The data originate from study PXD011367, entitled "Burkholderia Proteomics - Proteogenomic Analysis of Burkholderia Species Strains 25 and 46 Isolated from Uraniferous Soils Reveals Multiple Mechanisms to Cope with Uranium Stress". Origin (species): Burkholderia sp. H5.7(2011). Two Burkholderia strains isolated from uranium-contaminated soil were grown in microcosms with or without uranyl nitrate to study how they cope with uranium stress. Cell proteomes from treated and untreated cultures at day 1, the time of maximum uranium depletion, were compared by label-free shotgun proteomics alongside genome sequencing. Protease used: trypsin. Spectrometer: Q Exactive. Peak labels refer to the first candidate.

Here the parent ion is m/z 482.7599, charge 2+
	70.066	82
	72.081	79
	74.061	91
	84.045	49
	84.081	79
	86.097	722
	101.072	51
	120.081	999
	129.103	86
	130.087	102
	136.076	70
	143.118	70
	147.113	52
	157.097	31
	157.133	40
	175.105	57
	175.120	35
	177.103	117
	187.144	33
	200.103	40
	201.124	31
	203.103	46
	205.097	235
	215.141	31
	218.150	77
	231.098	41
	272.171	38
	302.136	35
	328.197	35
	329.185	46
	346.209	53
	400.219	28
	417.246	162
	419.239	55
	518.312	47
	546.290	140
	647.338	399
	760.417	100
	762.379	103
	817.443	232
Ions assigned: none made
Possible sequences: unidentified
Observed mass: 963.505 Da